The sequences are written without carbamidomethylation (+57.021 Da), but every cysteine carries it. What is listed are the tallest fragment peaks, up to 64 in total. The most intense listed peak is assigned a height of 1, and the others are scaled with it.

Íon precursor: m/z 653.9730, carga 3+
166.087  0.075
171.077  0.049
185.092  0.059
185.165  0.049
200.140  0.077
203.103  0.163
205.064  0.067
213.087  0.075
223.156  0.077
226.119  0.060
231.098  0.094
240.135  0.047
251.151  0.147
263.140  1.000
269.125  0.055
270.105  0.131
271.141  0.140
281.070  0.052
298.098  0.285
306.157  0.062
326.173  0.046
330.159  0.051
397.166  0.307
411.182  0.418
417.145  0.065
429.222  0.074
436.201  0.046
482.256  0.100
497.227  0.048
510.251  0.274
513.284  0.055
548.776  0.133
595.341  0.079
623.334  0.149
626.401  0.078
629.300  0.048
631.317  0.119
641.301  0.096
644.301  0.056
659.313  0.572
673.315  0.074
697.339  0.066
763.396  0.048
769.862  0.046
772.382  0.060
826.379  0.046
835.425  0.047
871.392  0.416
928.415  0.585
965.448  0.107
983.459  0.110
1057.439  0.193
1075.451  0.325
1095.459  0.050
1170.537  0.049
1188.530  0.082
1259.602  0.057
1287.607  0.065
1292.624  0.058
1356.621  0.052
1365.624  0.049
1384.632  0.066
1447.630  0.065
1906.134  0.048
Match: TETRGNPDGM[+15.9949]LVCHLPF
Probability: 0.99
Modified residues: oxidation on M10; Formula: C83H130N24O27S2; Theoretical neutral mass: 1958.8979 Da; Precursor error: -0.4 ppm; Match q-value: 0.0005; Species: Caenorhabditis elegans; Neutral mass: 1958.897 Da; Residues whose order the peaks leave open: T1-E2, T3-N6, P7-D8, H14-L15
Assigned peaks:
  166.087 y1
  203.103 a2
  205.064 int. GM[+15.9949]
  213.087 b2-18
  223.156 int. HL-28
  231.098 b2
  251.151 int. HL
  263.140 y2
  269.125 int. GNP
  298.098 int. CH
  330.159 b6^2
  397.166 int. VCH
  411.182 int. CHL
  417.145 int. PDGM[+15.9949]
  429.222 int. TRGN
  436.201 b8^2
  510.251 int. LVCH
  513.284 y4
  629.300 int. PDGM[+15.9949]LV
  631.317 a6
  641.301 b6-18
  644.301 b12^2
  659.313 b6
  673.315 y5
  772.382 y6
  871.392 b8
  928.415 b9
  1057.439 b10-18
  1075.451 b10
  1188.530 b11
  1259.602 a12
  1287.607 b12
  1447.630 b13

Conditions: Sample species: Caenorhabditis elegans. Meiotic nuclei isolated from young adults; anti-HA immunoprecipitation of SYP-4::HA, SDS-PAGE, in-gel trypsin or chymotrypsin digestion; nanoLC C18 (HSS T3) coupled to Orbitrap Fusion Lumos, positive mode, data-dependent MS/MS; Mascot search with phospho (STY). Experimental condition: strain: syp-4::ha(ie29); gfp::cosa-1(meIs8); genotype: HA-tagged SYP-4, GFP-tagged COSA-1; material: meiotic nuclei from germline; time: young adult (48 hours after L1); medium: peptone-enriched nematode growth medium with E. coli OP50; treatment: bait: anti-HA antibody (SYP-4::HA); extract: anti-HA immunoprecipitation, in-gel digestion. The proteins had been digested by chymotrypsin.